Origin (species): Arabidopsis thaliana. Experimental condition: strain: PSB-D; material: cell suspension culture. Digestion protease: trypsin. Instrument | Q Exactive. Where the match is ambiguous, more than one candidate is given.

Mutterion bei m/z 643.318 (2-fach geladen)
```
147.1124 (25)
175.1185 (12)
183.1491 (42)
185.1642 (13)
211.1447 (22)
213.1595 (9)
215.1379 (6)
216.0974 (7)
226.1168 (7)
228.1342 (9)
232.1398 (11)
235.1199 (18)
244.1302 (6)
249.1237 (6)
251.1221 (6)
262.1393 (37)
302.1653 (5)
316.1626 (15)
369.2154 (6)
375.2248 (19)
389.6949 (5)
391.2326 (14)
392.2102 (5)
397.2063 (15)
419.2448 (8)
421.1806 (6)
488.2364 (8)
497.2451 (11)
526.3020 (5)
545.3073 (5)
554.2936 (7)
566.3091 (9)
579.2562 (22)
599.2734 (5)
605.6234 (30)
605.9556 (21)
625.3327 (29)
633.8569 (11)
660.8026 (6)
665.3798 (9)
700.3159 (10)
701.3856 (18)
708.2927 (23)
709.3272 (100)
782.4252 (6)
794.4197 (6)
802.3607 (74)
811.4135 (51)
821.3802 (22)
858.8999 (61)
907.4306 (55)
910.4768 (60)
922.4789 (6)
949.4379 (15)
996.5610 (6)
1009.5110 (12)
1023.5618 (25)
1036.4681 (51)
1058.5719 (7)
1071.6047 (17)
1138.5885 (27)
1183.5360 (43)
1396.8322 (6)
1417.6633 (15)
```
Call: EFSQEVFIMR
Certainty: 0.90
Alternative assignments: none found
Formula: C58H88N14O17S | Monoisotopic mass: 1284.6173 Da | Share of listed intensity explained: 6% | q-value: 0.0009 | Measured neutral mass: 1284.621 Da
Labelled peaks: 1009.5110 -> y8 | 175.1185 -> y1 | 566.3091 -> y4 | 665.3798 -> y5 | 419.2448 -> y3 | 922.4789 -> y7 | 794.4197 -> y6 | 249.1237 -> a2
Another precursor seems to contribute: IPIGEPHFSQLESMEGR, charge 3, m/z 642.98; its peaks: 211.1447 -> b2 | 232.1398 -> y2 | 579.2562 -> y5 | 708.2927 -> y6 | 821.3802 -> y7 | 949.4379 -> y8 | 1036.4681 -> y9 | 1183.5360 -> y10